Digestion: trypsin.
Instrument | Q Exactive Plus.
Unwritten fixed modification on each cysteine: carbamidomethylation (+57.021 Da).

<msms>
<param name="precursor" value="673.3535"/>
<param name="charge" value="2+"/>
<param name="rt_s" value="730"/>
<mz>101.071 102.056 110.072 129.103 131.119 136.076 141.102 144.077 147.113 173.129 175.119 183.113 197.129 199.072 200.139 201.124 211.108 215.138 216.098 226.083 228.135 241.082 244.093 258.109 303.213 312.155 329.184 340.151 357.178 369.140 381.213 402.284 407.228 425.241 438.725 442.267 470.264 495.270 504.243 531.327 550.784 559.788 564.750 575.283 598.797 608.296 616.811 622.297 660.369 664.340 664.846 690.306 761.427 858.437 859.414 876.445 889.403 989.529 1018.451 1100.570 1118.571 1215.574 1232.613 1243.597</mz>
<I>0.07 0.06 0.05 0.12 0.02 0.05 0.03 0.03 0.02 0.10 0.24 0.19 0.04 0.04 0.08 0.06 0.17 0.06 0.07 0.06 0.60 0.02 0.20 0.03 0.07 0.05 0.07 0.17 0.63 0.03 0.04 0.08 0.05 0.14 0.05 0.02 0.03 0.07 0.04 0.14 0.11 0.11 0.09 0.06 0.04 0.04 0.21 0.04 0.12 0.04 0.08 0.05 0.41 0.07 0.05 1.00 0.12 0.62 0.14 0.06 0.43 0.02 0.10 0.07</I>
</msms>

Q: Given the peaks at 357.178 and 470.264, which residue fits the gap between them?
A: The distance between the peaks is 113.086, which fits the residue mass of leucine or isoleucine (L/I), 113.084.

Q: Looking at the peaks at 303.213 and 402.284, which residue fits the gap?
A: The match is valine (V): gap 99.071, residue mass 99.068.

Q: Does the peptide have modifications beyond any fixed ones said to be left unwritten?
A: No modifications to list.

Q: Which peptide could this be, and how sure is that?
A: LNEIDTEEVKR [99%]

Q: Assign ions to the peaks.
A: y1+ at 175.119, y2+ at 303.213, y3+ at 402.284, y4+ at 531.327, y5+ at 660.369, y6++ at 381.213, y7+ at 876.445, y7++ at 438.725, y8+ at 989.529, y8++ at 495.270, y9+ at 1118.571, y9++ at 559.788, y10+ at 1232.613, y10++ at 616.811, b2+ at 228.135, b3+ at 357.178, b4+ at 470.264, y7-H2O+ at 858.437, y7-NH3+ at 859.414, y9-H2O+ at 1100.570, y9-H2O++ at 550.784, y10-NH3++ at 608.296, b2-NH3+ at 211.108, b3-NH3+ at 340.151, a2+ at 200.139, a3+ at 329.184, a4+ at 442.267, precursor-NH3++ at 664.846, NE-CO internal at 216.098, NE-H2O internal at 226.083, NE internal at 244.093, immonium E at 102.056

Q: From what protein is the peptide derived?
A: Mitochondrial-processing peptidase subunit beta, putative (PF3D7_0933600, Q8I2I2), residues 437 to 447.

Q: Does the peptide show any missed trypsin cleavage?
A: Uncut after K10; total 1.

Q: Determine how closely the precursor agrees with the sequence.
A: The error is +2.9 ppm relative to the theoretical m/z of 673.3515.

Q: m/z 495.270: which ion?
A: Assignment for m/z 495.270: y8++, i.e. the last 8 residues (IDTEEVKR), charge 2+.